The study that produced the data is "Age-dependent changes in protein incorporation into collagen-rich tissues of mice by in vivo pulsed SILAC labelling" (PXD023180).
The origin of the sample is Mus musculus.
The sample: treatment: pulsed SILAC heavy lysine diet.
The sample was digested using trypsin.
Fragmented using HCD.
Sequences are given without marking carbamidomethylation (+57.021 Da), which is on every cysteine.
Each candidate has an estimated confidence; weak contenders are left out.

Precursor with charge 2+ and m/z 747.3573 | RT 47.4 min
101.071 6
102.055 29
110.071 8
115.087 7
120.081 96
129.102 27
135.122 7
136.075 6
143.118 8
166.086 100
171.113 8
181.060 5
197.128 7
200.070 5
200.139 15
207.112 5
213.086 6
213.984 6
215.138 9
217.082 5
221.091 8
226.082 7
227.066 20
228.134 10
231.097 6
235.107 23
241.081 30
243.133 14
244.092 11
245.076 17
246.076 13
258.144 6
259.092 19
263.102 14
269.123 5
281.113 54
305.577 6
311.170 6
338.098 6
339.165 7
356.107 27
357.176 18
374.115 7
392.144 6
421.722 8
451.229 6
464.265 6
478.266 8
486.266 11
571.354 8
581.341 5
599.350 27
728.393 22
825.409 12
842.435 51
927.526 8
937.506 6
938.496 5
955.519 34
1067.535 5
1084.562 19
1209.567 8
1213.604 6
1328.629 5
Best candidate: KAGTQIENIEEDF 0.99
Elemental formula: C64H100N16O25 | Precursor mass error: -3.0 ppm | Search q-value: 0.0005 | Neutral mass: 1492.700 Da | Peptide ends: one end was not made by the enzyme | Order not shown by the fragments: K1-A2, G3-Q5
Peaks accounted for: immonium Q 101.071 | immonium E 102.055 | immonium F 120.081 | y_1 166.086 | b_2 200.139 | int(IE-CO) 215.138 | int(ED-CO) 217.082 | int(EN-H2O) 226.082 | int(ED-H2O) 227.066 | int(NI) 228.134 | int(EE-CO) 231.097 | int(EE-H2O) 241.081 | int(IE) 243.133 | int(EN) 244.092 | int(ED) 245.076 | int(EE) 259.092 | y_2-H2O 263.102 | y_2 281.113 | int(IEN-H2O) 339.165 | int(IEN) 357.176 | y_3-H2O 392.144 | b_8 2+ 421.722 | b_9 2+ 478.266 | b_5 486.266 | a_6 571.354 | b_6-H2O 581.341 | b_6 599.350 | b_7 728.393 | b_8-NH3 825.409 | b_8 842.435 | a_9 927.526 | b_9-H2O 937.506 | b_9-NH3 938.496 | b_9 955.519 | b_10-NH3 1067.535 | b_10 1084.562 | b_11 1213.604 | b_12 1328.629